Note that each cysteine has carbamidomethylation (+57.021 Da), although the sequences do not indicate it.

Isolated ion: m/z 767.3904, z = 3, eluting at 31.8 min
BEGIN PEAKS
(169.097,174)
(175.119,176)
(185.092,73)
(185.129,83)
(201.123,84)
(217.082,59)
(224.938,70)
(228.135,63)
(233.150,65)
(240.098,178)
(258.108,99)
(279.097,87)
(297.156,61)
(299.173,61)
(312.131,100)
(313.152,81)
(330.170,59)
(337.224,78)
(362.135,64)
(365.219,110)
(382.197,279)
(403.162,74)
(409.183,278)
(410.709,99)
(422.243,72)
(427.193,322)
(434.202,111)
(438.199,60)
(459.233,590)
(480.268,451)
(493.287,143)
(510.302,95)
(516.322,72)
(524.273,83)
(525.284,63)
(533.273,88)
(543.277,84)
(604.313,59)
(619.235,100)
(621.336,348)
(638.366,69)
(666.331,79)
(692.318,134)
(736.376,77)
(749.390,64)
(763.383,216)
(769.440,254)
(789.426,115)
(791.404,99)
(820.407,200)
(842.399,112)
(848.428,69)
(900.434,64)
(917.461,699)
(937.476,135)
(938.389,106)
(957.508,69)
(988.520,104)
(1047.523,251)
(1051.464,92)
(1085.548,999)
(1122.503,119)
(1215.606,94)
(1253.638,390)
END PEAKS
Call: GGPSGAPGPLGAQPAPAPGPGEPHAR 0.90
Formula: C100H154N32O31
Precursor error: +1.6 ppm
Intensity explained: 61%
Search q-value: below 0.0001
Source protein: Chromosomal replication initiator protein DnaA (dnaA, A0ABY6I8I6)
Taxon: Streptomyces peucetius
Precursor neutral mass: 2299.149 Da
Order not shown by the fragments: G1-A6, P7-L10, A12-Q13, P14-A15, P16-A17, G21-E22, P23-A25
Annotation: 169.097 is internal AP | 175.119 is y1+ | 185.092 is internal PS | 297.156 is internal AQP | 313.152 is internal PSGA | 365.219 is internal PGPL | 382.197 is y7++ | 409.183 is b6-H2O+ | 410.709 is y8++ | 422.243 is internal PGPLG | 427.193 is b6+ | 438.199 is internal PGPGE | 459.233 is y9++ | 480.268 is y4+ | 543.277 is y11++ | 666.331 is y6+ | 763.383 is y7+ | 791.404 is b10+ | 820.407 is y8+ | 848.428 is b11+ | 900.434 is y9-NH3+ | 917.461 is y9+ | 1047.523 is b13+ | 1085.548 is y11+ | 1215.606 is b15+ | 1253.638 is y13+

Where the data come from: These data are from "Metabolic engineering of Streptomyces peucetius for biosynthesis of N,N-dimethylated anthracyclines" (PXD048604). The sample comes from Streptomyces peucetius subsp. caesius. The protease here was trypsin. Acquired on Q Exactive HF with HCD.